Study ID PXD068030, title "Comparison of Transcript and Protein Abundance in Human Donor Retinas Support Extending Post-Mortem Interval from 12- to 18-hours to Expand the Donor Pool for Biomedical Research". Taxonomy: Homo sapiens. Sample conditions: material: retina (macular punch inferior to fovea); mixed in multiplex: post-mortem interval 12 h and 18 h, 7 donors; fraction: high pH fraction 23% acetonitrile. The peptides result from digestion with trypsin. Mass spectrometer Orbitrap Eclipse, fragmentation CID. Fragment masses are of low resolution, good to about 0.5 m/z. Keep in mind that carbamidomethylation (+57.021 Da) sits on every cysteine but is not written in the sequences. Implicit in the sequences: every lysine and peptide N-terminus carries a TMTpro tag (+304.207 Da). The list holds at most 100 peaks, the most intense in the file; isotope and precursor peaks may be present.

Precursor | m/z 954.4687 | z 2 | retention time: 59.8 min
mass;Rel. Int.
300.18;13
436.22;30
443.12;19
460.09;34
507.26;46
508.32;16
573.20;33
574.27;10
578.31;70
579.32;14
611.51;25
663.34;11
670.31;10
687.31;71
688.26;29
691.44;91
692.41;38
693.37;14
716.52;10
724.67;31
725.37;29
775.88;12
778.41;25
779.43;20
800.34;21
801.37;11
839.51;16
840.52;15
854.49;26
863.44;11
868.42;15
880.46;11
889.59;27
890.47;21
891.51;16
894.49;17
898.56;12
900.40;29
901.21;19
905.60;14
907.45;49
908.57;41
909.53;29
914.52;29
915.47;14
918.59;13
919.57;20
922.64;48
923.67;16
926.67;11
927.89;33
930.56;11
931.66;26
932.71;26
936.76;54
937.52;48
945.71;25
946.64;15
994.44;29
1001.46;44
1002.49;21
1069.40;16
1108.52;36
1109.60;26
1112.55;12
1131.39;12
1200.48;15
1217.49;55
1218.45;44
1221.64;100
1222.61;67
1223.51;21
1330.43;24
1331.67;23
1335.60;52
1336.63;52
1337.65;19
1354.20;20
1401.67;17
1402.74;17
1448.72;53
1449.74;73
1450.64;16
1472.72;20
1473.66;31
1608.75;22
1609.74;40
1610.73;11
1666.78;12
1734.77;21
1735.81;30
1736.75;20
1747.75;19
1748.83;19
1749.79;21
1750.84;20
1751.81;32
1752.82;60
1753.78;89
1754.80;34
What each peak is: b9 = 1221.64, b4 = 691.44, y6 = 687.31, b3 = 578.31, b9 isotope = 1222.61, b14 = 1752.82, y11 = 1217.49, b11 = 1448.72, b10 isotope = 1336.63, b10 = 1335.60, b6 = 907.45, b2 = 507.26, y9 = 1001.46, y11 isotope = 1218.45, b4 isotope = 692.41, b8 = 1108.52, y4 = 460.09, y5 = 573.20, b1 = 436.22, b14-17 = 1735.81, y8 = 914.52, y6 isotope = 688.26, b7 = 994.44, b8 isotope = 1109.60, b5 = 778.41, p-18^2 = 945.71, y12 = 1330.43, b12 = 1608.75, y9 isotope = 1002.49, y7 = 800.34, b14-18 = 1734.77, y14 = 1472.72, b14-17 isotope = 1736.75, y13 isotope = 1402.74, y13 = 1401.67, b2 isotope = 508.32, y11-17 = 1200.48, b3 isotope = 579.32, y8 isotope = 915.47, y3 = 300.18, y7 isotope = 801.37, a4 = 663.34, y5 isotope = 574.27
Shortlist:
#1 MAAISESNINLCGSH [high]
Mods: only the fixed ones | Matched intensity: 53% | Source protein: Transketolase (TKT, P29401) | Specificity: one end was not made by the enzyme | Order not fixed by the main ion series: G13-S14